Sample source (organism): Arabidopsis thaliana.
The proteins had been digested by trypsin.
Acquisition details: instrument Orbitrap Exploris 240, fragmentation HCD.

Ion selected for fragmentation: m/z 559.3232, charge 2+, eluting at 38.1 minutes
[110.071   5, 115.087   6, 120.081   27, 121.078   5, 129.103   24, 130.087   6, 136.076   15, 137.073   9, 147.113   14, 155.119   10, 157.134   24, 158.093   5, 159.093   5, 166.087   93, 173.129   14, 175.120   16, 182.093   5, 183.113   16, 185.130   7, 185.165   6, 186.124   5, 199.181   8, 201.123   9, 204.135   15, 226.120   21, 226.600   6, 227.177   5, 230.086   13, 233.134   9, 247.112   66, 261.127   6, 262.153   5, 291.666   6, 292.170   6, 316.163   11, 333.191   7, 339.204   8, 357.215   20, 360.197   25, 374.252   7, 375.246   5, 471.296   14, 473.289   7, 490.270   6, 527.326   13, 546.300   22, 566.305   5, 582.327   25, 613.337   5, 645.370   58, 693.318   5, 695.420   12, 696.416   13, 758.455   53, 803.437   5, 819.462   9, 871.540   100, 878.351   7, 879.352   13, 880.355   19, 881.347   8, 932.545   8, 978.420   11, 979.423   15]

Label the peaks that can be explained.
y1-NH3 = 158.093 | y1 = 175.120 | b2-CH4SO = 183.113 | b2 = 247.112 | y2 = 262.153 | y3-NH3 = 316.163 | y3 = 333.191 | b3 = 360.197 | prec-CH4SO++ = 527.326 | y5 = 546.300 | y6 = 645.370 | y7 = 758.455 | y8 = 871.540

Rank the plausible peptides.
VM(+15.99)LIVNVASR 0.99

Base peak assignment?
The signal at m/z 871.540 corresponds to y8, namely the last 8 residues (LIVNVASR), charge 1+.

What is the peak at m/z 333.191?
You are looking at y3 at m/z 333.191, which corresponds to the last 3 residues (ASR), charge 1+.

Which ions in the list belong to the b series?
b2 and b3.

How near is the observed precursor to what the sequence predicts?
m/z (calc) = 559.3235; error = -0.6 ppm.